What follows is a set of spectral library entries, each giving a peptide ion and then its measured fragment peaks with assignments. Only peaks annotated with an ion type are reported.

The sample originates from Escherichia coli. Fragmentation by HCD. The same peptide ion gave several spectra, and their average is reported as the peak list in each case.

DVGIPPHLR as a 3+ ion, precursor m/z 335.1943
110.072(10) imm H
143.118(41) int(GI-28)
171.113(5) int(GI)
175.119(13) y_1
187.108(100) a_2
195.113(3) int(PP)
213.135(13) y_3^2+
215.102(6) b_2
235.119(4) int(PH)
251.150(2) int(HL)
261.661(32) y_4^2+
272.124(1) b_3
288.203(7) y_2
310.187(68) y_5^2+
408.235(2) y_3-17
425.261(14) y_3
505.289(3) y_4-17
522.315(52) y_4
602.344(3) y_5-17
619.367(38) y_5
How sure: 0.99

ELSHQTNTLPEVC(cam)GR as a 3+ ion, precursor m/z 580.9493
175.119(7) y_1
199.108(5) int(PE-28)
215.139(6) a_2
227.102(7) int(PE)
359.171(22) y_6^2+
447.206(8) b_8-18^2+
491.239(16) y_4
577.271(4) b_5-18
595.282(4) b_5
620.281(12) y_5
678.323(4) b_6-18
717.334(100) y_6
792.363(4) b_7-18
810.370(6) b_7
893.410(15) b_8-18
911.419(12) b_8
How sure: 0.99